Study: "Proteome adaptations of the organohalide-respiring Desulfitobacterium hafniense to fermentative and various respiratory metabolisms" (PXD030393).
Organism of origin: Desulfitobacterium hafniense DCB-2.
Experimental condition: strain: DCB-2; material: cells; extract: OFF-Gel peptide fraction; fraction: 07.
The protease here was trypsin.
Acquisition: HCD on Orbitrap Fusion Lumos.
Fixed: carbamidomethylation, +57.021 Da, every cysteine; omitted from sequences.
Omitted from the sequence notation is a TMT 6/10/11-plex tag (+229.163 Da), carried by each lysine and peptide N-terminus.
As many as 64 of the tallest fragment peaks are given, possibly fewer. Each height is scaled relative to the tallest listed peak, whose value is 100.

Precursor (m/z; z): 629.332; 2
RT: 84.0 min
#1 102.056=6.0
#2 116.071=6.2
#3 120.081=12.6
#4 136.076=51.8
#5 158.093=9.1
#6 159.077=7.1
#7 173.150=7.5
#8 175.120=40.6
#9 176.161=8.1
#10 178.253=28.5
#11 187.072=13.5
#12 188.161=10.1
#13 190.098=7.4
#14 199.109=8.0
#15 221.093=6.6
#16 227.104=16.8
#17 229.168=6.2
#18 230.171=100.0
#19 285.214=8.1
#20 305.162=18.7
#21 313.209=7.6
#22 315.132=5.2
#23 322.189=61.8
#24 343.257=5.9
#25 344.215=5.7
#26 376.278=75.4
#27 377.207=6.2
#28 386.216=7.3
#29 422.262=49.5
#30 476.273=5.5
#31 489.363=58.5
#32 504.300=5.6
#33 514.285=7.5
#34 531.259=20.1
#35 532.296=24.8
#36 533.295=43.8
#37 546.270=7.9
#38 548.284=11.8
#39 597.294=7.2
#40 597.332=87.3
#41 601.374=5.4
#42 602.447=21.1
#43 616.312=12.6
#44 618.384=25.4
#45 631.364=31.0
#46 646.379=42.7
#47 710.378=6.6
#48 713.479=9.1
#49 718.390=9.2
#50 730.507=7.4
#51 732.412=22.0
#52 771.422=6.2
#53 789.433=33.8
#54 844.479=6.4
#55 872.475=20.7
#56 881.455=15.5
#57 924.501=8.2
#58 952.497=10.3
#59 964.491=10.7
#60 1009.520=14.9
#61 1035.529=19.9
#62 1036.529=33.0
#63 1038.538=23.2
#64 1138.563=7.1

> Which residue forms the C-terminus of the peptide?
Residue: arginine (R).

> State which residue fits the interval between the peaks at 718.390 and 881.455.
The spacing of 163.065 matches tyrosine (Y), whose residue mass is 163.063.

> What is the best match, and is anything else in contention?
1. M[+15.9949]YGIPEFR (confidence 0.99)

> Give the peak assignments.
175.12 y1 +R, 322.19 y2 +F, 548.28 y4 +PE, 718.39 y6 +GI, 881.46 y7 +Y, 377.21 b1 +M[+15.9949], 597.29 b3 +YG, 710.38 b4 +I, 158.09 y1-NH3, 305.16 y2-NH3, 531.26 y4-NH3, 476.27 b2-CH4SO, 533.30 b3-CH4SO, 646.38 b4-CH4SO, 872.48 b6-CH4SO, 597.33 p-CH4SO++, 102.06 imm. E, 120.08 imm. F, 136.08 imm. Y, 230.17 intact tag

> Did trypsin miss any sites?
None.

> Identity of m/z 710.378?
m/z 710.378 represents b4, namely the first 4 residues (MYGI), charge 1+.

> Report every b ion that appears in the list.
b1, b3 and b4.

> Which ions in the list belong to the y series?
y1, y2, y4, y6 and y7.